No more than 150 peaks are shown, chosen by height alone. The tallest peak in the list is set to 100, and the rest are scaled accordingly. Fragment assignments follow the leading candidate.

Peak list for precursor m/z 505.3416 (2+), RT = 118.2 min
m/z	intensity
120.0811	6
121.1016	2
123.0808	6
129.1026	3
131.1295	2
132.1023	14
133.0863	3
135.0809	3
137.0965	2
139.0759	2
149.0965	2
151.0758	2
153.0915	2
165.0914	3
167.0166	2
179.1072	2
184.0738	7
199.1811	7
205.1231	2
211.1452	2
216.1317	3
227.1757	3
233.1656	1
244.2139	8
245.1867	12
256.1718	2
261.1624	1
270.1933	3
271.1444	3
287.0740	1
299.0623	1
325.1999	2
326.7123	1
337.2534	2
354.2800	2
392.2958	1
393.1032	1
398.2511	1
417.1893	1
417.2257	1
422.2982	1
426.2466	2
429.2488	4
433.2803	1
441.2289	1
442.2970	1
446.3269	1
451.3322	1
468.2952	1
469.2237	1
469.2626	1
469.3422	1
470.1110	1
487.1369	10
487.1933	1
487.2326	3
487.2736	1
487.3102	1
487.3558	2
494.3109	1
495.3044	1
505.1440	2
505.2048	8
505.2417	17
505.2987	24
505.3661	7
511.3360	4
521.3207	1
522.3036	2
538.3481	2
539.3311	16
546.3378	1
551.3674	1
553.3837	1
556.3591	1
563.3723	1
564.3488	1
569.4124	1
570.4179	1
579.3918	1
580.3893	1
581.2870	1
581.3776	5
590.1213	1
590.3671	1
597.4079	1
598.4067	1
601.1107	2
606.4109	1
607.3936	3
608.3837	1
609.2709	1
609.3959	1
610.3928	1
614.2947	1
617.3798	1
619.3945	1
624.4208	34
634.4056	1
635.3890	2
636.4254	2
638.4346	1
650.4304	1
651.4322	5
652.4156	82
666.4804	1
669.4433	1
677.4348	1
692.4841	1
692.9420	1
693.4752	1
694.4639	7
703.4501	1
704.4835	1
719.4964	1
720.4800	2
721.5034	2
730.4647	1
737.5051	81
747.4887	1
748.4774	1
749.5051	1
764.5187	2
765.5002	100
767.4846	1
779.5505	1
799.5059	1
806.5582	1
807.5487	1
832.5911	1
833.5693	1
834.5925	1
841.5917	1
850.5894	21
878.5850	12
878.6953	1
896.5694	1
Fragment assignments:
  132.1023 y1
  227.1757 y2-H2O
  245.1867 y2
  261.1624 b5-H2O^2
  325.1999 b3
  326.7123 b6^2
  398.2511 a4
  426.2466 b4
  468.2952 internal-PRTL
  511.3360 a5
  521.3207 b5-H2O
  522.3036 b5-NH3
  539.3311 b5
  581.3776 internal-PRTLL
  624.4208 a6
  634.4056 b6-H2O
  635.3890 b6-NH3
  652.4156 b6
  694.4639 internal-PRTLLL
  737.5051 a7
  747.4887 b7-H2O
  748.4774 b7-NH3
  765.5002 b7
  841.5917 y7
  850.5894 a8
  878.5850 b8
Top hit: APRTLLLLL
Certainty: almost certain
Next best: nothing close
Modified residues: none
Formula: C48H88N12O11
Theoretical neutral mass: 1008.6696 Da
Cleavages seen: 7 of 8
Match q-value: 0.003
Order taken from the database: A1-P2

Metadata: The sample was taken from Homo sapiens. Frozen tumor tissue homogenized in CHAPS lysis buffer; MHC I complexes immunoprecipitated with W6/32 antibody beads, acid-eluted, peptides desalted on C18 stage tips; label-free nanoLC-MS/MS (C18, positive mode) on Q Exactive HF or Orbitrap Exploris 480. Conditions of this sample: material: lung tumor tissue; clinical group: non-small cell lung carcinoma; extract: MHC class I immunoprecipitation (W6/32), eluted peptides. There was no protease digestion in this experiment.